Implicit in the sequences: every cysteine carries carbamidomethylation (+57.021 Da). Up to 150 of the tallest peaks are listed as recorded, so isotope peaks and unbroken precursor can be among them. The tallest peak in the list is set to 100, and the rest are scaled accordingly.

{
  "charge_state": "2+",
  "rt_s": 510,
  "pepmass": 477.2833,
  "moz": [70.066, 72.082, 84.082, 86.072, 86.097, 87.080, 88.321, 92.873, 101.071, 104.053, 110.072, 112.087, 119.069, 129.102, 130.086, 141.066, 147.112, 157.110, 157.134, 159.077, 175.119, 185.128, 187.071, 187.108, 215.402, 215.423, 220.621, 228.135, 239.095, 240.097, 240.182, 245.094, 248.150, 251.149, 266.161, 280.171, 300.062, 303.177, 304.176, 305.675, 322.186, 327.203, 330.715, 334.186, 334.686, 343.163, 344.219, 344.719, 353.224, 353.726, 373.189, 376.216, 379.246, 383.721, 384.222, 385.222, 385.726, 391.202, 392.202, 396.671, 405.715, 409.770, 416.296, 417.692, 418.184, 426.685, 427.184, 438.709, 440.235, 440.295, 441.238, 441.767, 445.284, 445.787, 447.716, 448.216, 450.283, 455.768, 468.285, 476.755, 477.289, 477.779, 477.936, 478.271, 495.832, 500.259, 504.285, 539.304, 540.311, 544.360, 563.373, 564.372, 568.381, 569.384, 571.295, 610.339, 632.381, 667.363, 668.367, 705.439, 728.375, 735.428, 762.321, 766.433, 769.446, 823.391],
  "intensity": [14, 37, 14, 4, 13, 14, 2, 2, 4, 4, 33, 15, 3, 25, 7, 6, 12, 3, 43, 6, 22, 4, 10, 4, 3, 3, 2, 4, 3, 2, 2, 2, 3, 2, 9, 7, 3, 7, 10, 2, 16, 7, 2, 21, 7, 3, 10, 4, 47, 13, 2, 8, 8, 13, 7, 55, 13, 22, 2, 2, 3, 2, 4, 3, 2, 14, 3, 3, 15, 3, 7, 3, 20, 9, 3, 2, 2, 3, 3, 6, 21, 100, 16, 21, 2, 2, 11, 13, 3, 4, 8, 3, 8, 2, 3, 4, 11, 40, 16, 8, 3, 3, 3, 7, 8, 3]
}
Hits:
#1 AIHKLPM[+15.9949]K: almost certain, 99%
Formula: C43H76N12O10S; Monoisotopic mass: 952.5528 Da; Precursor neutral mass: 952.552 Da; Residues whose order the peaks leave open: none
Matched peaks: 70.066 is Imm-P; 84.082 is Imm-K-NH3; 86.097 is Imm-L/I; 104.053 is Imm-M; 110.072 is Imm-H; 129.102 is y1-H2O+; 130.086 is y1-NH3+; 147.112 is y1+; 157.134 is a2+; 185.128 is b2+; 304.176 is b3-H2O+; 322.186 is b3+; 327.203 is y3-CH4SO+; 330.715 is b6++; 353.224 is y6-CH4SO++; 353.726 is y6-CH4SO++ M+1; 373.189 is y3-H2O+; 379.246 is int(IHK); 385.222 is y6++; 385.726 is y6++ M+1; 391.202 is y3+; 392.202 is y3+ M+1; 409.770 is y7-CH4SO++; 441.767 is y7++; 445.284 is precursor-CH4SO++; 445.787 is precursor-CH4SO++ M+1; 450.283 is b4+; 468.285 is precursor-H2O++; 504.285 is y4+; 563.373 is b5+; 564.372 is b5+ M+1; 568.381 is y5-CH4SO+; 569.384 is y5-CH4SO+ M+1; 632.381 is y5+; 705.439 is y6-CH4SO+; 769.446 is y6+

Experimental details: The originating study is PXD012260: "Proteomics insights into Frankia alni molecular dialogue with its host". Organism: Frankia alni ACN14a. Sample conditions: strain: ACN14a. Protease used: trypsin. Acquired on Q Exactive.